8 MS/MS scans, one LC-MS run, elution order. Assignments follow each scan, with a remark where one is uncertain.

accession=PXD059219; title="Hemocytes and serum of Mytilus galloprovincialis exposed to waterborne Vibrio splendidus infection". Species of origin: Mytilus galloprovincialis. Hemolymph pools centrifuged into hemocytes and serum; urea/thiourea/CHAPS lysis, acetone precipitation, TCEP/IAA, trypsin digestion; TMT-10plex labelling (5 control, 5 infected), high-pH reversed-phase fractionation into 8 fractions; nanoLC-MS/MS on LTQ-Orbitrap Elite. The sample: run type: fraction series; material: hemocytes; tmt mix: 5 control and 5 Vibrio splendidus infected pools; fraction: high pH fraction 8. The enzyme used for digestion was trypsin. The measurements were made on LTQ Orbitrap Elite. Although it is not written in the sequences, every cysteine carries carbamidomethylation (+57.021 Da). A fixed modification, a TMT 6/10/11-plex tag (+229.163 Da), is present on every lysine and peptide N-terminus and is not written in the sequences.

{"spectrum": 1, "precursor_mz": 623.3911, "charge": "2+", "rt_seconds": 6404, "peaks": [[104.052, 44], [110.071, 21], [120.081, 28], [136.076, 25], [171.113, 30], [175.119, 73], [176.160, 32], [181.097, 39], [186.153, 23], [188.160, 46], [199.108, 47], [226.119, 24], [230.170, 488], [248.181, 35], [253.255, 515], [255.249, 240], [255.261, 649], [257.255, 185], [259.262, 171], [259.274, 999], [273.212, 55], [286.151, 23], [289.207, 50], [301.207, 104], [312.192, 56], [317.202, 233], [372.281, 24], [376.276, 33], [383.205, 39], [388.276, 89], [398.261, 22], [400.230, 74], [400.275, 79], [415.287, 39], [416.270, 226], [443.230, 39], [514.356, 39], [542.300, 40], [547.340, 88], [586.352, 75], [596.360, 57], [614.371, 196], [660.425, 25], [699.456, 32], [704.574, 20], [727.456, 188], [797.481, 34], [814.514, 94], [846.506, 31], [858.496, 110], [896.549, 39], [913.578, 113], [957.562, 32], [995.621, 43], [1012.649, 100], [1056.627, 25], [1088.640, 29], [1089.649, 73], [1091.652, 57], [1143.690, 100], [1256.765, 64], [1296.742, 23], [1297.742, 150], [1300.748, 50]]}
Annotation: intact tag at 230.17, b1 at 301.21, y3 at 547.34, b2 at 400.28, b3 at 586.35, a1 at 273.21, y1 at 376.28, y5 at 846.51, y4 at 660.43, a2 at 372.28
Best hit: AVWLGNK (confidence 0.90)

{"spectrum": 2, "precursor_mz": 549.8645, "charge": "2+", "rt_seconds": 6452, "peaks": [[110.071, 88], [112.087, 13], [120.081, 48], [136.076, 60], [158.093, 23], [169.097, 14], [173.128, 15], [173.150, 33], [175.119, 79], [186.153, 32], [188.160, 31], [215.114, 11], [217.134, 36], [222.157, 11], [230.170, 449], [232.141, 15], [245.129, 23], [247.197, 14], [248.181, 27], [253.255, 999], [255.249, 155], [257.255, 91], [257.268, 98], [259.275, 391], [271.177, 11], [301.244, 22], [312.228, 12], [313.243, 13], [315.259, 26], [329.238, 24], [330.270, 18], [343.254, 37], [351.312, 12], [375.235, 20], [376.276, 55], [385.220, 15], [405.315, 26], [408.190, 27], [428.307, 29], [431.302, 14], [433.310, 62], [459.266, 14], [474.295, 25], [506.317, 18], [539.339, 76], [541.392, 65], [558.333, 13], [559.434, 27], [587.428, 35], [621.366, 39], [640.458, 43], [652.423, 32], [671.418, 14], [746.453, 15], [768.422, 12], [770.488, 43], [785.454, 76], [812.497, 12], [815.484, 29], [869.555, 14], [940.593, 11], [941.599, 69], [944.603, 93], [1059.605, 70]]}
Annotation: intact tag at 230.17, y1 at 175.12, b3 at 541.39, b4 at 640.46, y7 at 770.49, b2 at 428.31, b1 at 329.24, y1-NH3 at 158.09, a1 at 301.24, y2 at 232.14, y4 at 459.27, y6 at 671.42, imm. R-NH3 at 112.09, y5 at 558.33, y2-NH3 at 215.11
Best hit: VVLVLNGR (confidence 0.90)

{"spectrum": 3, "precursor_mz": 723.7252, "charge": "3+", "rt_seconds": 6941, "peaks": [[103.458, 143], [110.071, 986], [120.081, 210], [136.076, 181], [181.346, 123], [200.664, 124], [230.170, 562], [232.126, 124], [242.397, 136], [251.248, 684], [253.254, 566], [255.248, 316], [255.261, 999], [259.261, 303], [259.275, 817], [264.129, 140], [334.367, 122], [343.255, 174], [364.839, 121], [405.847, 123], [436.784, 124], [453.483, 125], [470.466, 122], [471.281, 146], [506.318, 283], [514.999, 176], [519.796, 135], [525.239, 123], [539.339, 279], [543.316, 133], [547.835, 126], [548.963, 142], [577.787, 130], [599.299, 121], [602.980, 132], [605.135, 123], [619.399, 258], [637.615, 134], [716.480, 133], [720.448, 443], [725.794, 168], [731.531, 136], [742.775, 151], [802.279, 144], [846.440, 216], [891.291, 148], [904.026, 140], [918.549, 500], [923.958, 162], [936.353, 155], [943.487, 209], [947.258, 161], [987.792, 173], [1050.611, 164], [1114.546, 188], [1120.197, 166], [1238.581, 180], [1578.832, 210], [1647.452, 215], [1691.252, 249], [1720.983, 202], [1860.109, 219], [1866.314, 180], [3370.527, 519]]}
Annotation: imm. H at 110.07, intact tag at 230.17, b6 at 918.55, b4 at 720.45, b2 at 506.32, y2 at 539.34, b3 at 619.40, y4 at 846.44, imm. F at 120.08, y5 at 943.49, y7 at 1114.55, imm. Y at 136.08, b1 at 343.26
Best hit: LYLTPTHGNPCFYK (confidence 0.99)

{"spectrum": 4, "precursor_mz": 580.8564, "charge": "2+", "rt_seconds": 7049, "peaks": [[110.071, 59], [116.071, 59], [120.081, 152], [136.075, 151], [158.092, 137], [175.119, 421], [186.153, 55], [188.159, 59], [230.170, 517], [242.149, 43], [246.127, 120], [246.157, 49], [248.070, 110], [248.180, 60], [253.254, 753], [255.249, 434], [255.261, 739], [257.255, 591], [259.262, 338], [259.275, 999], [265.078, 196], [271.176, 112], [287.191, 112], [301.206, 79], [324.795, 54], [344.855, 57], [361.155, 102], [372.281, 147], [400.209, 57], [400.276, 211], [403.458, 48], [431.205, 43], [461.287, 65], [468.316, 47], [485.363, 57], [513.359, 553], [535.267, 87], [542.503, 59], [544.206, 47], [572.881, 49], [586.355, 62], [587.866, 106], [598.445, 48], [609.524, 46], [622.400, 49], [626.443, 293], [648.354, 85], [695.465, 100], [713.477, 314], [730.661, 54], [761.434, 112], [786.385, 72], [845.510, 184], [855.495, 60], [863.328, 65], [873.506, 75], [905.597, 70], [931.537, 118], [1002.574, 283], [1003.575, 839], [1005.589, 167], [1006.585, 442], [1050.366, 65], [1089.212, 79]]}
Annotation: b3 at 513.36, intact tag at 230.17, y1 at 175.12, b5 at 713.48, b4 at 626.44, b2 at 400.28, a6 at 845.51, a2 at 372.28, y1-NH3 at 158.09, y6 at 761.43, y2-NH3 at 271.18, b1 at 287.19, internal LSC at 361.16, b5-H2O at 695.47, y4 at 535.27, y5 at 648.35, b6 at 873.51, b6-H2O at 855.50, a3 at 485.36, a4 at 598.45, y3-NH3 at 431.21
Best hit: GLLLSCIR (confidence 0.99)

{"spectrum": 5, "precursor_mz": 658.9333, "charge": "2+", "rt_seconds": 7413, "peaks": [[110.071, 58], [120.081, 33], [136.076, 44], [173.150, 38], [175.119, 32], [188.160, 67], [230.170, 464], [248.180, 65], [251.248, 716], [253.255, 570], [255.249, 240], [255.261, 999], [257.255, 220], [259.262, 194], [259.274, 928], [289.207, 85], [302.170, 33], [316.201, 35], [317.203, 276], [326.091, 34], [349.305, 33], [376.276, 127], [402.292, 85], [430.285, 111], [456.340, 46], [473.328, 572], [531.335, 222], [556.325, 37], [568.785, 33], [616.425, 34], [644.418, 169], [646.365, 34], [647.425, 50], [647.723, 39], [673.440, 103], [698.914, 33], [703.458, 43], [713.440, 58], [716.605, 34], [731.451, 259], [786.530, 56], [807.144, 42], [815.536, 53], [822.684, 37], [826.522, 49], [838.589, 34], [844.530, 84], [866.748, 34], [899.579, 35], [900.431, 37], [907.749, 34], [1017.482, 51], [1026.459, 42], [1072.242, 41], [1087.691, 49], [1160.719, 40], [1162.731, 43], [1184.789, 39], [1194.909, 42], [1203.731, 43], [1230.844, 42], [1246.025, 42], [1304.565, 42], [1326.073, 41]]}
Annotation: y2 at 473.33, intact tag at 230.17, b1 at 317.20, b5 at 731.45, b3 at 531.34, b4 at 644.42, y1 at 376.28, b2 at 430.29, y4 at 673.44, a2 at 402.29, a1 at 289.21, b6 at 844.53, b5-H2O at 713.44, y5 at 786.53, b6-H2O at 826.52, a5 at 703.46, a4 at 616.43, internal TIS at 302.17
Best hit: SITISLPK (confidence 0.99)

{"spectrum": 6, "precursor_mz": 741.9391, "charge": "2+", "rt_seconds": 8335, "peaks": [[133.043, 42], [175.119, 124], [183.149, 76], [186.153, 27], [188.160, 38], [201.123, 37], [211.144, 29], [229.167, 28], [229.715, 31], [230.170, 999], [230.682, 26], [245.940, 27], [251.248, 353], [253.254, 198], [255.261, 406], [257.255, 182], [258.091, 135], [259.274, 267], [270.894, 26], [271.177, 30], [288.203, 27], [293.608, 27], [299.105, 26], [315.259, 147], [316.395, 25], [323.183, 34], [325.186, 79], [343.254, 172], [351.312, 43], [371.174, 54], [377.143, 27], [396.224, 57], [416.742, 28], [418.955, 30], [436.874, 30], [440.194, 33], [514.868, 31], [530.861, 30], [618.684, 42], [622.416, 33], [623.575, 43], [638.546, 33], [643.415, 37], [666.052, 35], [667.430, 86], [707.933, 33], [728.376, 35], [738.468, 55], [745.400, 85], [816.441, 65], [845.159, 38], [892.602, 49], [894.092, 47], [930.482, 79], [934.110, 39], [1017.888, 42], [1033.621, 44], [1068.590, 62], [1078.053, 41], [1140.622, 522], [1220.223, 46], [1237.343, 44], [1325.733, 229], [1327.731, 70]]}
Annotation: intact tag at 230.17, y10 at 1140.62, b1 at 343.25, a1 at 315.26, y1 at 175.12, b4 at 667.43, y6 at 745.40, internal PLN at 325.19, y8 at 930.48, y7 at 816.44, internal PLNA at 396.22, b5 at 738.47, internal PCL at 371.17, imm. C(cam) at 133.04, y6-NH3 at 728.38, y2-NH3 at 271.18, y2 at 288.20
Best hit: LPLNAPCLSLR (confidence 0.99)

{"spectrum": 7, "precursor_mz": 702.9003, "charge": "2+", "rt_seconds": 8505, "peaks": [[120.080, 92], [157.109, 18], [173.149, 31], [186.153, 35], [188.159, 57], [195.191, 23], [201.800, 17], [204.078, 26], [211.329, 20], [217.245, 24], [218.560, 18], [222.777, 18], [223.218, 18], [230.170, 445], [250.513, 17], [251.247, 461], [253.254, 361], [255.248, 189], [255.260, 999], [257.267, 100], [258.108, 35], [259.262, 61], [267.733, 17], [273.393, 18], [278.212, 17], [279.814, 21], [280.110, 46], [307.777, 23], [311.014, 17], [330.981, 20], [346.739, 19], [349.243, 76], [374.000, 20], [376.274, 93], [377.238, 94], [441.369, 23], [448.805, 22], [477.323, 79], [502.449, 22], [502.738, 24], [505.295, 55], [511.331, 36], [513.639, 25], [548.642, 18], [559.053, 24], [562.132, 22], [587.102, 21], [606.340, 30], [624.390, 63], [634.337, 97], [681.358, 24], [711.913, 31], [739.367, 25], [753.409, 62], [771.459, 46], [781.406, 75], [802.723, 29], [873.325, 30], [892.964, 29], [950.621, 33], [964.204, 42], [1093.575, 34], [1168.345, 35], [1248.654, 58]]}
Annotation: intact tag at 230.17, b3 at 634.34, b1 at 377.24, y1 at 376.27, imm. F at 120.08, y2 at 477.32, a1 at 349.24, b4 at 781.41, y3 at 624.39, a4 at 753.41, b2 at 505.30, y4 at 771.46, a3 at 606.34
Best hit: FQEFFTK (confidence 0.99)

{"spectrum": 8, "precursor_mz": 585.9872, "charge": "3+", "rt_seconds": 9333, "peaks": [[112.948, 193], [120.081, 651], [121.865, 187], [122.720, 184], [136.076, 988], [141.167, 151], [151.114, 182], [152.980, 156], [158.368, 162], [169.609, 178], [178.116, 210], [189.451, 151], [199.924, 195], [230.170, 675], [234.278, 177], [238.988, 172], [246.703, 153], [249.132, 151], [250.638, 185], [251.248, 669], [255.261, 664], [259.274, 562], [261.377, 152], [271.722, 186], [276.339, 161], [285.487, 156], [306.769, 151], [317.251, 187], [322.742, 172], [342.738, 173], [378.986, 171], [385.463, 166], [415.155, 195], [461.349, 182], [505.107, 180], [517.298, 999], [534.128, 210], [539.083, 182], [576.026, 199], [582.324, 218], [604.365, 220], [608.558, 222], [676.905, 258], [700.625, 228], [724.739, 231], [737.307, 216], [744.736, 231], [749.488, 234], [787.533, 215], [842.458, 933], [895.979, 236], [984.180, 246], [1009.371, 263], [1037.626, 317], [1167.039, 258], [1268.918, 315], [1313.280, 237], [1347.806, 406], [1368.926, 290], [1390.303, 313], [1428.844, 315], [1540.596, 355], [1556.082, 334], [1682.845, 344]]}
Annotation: no ion series assigned
Best hit: no reliable match